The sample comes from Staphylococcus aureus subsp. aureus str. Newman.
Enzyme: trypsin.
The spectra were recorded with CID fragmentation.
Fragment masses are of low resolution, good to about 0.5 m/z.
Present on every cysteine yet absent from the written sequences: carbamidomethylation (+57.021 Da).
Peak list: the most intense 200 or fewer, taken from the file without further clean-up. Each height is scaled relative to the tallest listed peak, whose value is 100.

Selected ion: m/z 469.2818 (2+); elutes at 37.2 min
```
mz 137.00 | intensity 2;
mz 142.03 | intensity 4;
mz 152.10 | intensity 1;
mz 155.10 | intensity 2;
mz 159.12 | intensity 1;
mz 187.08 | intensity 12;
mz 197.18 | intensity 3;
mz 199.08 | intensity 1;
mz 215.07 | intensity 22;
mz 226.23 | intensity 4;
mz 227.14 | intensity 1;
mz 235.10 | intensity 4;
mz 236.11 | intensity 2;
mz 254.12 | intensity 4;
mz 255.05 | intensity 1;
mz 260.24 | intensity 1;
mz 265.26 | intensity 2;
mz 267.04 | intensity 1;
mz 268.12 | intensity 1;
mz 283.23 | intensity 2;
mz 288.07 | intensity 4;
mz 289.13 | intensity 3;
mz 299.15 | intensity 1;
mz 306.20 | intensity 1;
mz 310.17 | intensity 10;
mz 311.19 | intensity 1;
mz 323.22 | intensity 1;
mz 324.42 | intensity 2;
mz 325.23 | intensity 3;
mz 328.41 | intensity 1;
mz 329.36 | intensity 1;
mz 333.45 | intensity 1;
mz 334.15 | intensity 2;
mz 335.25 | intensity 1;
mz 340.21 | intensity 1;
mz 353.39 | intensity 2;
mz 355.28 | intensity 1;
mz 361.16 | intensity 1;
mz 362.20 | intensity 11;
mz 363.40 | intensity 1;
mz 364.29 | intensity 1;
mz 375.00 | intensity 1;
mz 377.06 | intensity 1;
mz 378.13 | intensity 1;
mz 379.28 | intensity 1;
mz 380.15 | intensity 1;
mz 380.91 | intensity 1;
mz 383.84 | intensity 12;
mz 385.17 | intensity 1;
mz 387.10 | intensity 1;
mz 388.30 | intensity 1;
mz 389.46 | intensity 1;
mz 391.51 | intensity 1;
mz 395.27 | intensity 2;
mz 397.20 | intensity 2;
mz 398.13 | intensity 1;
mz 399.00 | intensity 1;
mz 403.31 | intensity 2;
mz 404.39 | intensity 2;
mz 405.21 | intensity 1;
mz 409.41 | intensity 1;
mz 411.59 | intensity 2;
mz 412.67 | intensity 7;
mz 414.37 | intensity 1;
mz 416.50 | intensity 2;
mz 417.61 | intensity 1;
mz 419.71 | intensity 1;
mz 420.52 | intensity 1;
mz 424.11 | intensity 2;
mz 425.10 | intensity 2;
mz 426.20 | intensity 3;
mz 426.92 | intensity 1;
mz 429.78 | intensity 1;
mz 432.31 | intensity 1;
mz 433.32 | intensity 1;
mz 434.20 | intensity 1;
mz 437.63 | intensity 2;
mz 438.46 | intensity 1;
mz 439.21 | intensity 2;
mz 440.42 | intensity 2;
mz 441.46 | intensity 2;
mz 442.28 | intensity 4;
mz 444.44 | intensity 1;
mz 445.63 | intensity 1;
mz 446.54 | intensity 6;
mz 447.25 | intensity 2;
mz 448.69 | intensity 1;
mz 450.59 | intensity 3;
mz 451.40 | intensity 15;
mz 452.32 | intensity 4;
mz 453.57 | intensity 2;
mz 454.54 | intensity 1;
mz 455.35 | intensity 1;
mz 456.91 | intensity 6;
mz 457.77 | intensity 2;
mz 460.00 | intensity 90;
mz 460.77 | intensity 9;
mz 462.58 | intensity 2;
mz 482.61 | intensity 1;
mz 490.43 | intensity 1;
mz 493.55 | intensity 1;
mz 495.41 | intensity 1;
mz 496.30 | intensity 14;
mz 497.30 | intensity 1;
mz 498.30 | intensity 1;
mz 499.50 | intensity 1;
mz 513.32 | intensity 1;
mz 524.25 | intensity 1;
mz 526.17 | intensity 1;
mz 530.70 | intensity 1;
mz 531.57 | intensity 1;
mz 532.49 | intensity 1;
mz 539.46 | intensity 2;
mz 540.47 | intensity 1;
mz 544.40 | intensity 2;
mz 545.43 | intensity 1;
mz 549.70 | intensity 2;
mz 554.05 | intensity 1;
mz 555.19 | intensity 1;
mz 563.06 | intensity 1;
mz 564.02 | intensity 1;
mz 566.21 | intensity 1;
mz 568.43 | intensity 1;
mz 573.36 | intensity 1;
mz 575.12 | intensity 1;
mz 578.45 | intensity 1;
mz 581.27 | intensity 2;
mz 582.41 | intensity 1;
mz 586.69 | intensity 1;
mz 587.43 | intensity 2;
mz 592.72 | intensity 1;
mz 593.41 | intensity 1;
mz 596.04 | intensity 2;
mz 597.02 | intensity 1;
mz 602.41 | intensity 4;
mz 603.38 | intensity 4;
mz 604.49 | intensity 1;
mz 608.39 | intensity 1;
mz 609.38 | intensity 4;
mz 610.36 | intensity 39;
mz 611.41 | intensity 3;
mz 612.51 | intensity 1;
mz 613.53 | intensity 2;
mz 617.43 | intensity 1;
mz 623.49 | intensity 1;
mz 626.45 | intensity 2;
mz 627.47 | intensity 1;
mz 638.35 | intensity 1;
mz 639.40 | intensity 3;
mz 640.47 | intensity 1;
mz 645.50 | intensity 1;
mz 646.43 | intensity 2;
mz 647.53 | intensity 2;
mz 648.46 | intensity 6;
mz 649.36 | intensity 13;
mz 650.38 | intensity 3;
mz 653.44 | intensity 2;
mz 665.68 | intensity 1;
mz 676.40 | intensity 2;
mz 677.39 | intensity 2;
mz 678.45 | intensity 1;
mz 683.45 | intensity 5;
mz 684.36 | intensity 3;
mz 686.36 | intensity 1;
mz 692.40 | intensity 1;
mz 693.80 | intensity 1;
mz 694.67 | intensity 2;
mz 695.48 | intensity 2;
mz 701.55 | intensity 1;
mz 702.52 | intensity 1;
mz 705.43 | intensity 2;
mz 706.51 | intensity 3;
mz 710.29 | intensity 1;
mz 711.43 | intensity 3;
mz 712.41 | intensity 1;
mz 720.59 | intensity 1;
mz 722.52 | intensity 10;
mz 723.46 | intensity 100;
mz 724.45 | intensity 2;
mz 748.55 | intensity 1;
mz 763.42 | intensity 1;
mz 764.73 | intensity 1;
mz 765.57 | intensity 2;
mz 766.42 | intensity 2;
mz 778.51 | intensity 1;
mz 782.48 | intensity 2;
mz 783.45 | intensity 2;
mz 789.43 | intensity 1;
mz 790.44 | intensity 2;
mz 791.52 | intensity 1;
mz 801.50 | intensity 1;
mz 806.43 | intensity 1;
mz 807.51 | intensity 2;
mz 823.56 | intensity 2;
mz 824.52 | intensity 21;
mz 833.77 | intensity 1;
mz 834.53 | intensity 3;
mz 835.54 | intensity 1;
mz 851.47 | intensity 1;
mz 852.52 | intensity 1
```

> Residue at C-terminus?
Lysine, i.e. K.

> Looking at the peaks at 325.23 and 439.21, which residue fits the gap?
The gap amounts to 113.98; the matching residue is asparagine (N) at residue mass 114.04.

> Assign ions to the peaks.
226.23 y2; 325.23 y3; 439.21 y4; 496.30 y5; 610.36 y6; 723.46 y7; 362.20 y7(2+); 824.52 y8; 215.07 b2; 442.28 b4; 783.45 b8; 197.18 b2-H2O; 310.17 b3-H2O; 766.42 b8-NH3; 187.08 a2; 460.00 prec-H2O(2+); 497.30 y5 isotope; 611.41 y6 isotope; 724.45 y7 isotope

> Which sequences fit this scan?
1. ITINGNVAK(+8.01)	secure

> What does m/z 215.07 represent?
Ion b2 is the peak at m/z 215.07: the first 2 residues (IT), charge 1+.

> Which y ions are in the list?
y2, y3, y4, y5, y6, y7 and y8.

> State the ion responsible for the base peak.
Identity of m/z 723.46: y7 - the last 7 residues (INGNVAK), charge 1+.

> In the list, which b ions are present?
b2, b4 and b8.